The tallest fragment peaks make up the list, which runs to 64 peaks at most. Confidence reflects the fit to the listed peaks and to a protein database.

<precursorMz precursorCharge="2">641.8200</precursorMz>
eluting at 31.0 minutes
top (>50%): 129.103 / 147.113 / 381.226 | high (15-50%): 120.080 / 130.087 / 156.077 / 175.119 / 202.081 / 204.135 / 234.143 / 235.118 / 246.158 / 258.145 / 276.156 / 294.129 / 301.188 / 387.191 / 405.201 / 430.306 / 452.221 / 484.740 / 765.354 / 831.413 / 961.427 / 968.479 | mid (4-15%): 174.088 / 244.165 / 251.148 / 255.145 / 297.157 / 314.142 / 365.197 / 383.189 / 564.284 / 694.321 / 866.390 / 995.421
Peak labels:
  147.113 y(1)
  276.156 y(2)
  405.201 y(3)
  831.413 y(7)
  968.479 y(8)
  484.740 y(8)(2+)
  202.081 b(2)
  452.221 b(4)
  694.321 b(6)
  765.354 b(7)
  383.189 b(7)(2+)
  129.103 y(1)-H2O
  130.087 y(1)-NH3
  258.145 y(2)-H2O
  387.191 y(3)-H2O
  297.157 b(3)-H2O
  174.088 a(2)
  251.148 internal LH
  314.142 internal NQA
Leading candidate: NSLHNQAIEEK, probability 0.99
PTMs: none
Molecular formula: C53H87N17O20
Precursor error: -4.6 ppm
Intensity explained: 57%
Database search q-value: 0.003
Precursor neutral mass: 1281.625 Da

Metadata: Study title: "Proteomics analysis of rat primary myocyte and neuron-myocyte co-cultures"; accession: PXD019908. The sample material stems from Rattus norvegicus. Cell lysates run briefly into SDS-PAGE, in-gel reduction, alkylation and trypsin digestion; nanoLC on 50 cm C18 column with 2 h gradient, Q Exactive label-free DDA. Sample conditions: material: neonatal cardiomyocyte and sympathetic neuron co-culture cells; treatment: co-culture with sympathetic stellate neurons. Peptides were generated by digestion with trypsin. The mass spectrometer was Q Exactive.